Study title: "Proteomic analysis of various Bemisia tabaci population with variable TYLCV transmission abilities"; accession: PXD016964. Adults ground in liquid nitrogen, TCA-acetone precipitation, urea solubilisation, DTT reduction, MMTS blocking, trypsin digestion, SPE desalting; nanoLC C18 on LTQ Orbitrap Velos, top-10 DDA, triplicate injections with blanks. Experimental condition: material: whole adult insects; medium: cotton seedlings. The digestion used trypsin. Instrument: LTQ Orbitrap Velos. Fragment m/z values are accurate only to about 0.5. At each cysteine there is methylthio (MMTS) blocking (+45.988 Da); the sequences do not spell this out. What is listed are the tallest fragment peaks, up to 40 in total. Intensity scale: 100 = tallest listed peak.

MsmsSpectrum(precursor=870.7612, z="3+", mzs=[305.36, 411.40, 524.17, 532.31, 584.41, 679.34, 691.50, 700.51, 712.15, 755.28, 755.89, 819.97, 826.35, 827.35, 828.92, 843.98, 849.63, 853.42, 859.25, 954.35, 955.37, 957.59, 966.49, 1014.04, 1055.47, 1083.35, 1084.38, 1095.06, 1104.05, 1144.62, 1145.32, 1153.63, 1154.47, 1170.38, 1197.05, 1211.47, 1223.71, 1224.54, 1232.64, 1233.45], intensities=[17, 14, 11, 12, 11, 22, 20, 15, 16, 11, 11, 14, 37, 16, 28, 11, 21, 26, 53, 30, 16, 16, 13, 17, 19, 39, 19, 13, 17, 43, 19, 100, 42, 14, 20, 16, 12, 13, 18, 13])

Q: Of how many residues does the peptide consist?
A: It contains 22 residues.

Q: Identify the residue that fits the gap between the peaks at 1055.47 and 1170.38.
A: They sit 114.91 apart, and that matches aspartate (D) (residue mass 115.03).

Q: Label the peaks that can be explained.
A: y5 532.31 | b5 584.41 | y6 679.34 | b12-18(2+) 691.50 | b12(2+) 700.51 | b13-18(2+) 755.28 | b14-18(2+) 819.97 | y7 826.35 | b14(2+) 828.92 | y8 954.35 | y8 13C 955.37 | b16-18(2+) 957.59 | b16(2+) 966.49 | y17(2+) 1014.04 | b9 1055.47 | y9 1083.35 | y9 13C 1084.38 | b18-18(2+) 1095.06 | b18(2+) 1104.05 | b19-18(2+) 1144.62 | b19(2+) 1153.63 | b10 1170.38 | b20(2+) 1197.05 | y10 1211.47 | b21-18(2+) 1223.71 | b21(2+) or y21-18(2+) 1232.64

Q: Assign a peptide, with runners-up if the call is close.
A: {"KIQTIENDLDQTQEQFM(ox)QVSAK": "high, 99%"}